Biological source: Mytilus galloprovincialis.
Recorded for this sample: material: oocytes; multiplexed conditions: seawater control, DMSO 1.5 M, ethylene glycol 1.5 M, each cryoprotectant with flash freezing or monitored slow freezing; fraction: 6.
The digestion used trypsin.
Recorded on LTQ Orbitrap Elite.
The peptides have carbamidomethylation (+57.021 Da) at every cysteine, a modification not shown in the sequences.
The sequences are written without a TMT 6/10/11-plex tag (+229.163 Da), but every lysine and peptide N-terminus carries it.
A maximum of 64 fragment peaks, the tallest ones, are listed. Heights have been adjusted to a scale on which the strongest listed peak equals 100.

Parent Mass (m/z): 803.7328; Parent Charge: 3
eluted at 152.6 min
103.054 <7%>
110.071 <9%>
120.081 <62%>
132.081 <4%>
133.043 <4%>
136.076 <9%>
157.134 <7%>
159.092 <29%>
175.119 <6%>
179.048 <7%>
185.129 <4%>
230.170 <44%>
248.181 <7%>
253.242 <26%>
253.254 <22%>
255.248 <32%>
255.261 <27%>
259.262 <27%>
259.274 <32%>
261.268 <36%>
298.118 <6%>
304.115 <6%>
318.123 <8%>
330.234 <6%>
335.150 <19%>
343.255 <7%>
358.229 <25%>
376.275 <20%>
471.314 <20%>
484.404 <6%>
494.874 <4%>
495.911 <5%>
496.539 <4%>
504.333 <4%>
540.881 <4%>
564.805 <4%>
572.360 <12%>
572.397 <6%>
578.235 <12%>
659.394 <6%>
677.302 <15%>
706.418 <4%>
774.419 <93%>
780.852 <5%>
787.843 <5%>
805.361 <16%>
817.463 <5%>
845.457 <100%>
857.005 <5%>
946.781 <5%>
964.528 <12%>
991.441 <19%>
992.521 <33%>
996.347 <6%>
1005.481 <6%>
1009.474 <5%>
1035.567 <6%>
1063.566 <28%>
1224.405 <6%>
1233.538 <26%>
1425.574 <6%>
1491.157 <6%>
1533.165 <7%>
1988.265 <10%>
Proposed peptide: QITSDAFALGNAWQVQDRC 99%
PTMs: only the fixed ones
Theoretical neutral mass: 2408.1746 Da
Mass error: +0.8 ppm
Cleavages seen: 15 of 18
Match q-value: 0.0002
Identified fragments:
  120.081 imm(F)
  133.043 imm(C(cam))
  157.134 int AL-CO
  159.092 imm(W)
  179.048 y1+
  185.129 int AL
  230.170 intact tag
  304.115 int TSD
  318.123 y2-NH3+
  330.234 a1+
  335.150 y2+
  358.229 b1+
  471.314 b2+
  572.360 b3+
  578.235 y4+
  659.394 b4+
  677.302 y5+
  774.419 b5+
  805.361 y6+
  817.463 a6+
  845.457 b6+
  964.528 a7+
  991.441 y7+
  992.521 b7+
  1035.567 a8+
  1063.566 b8+
  1233.538 y10+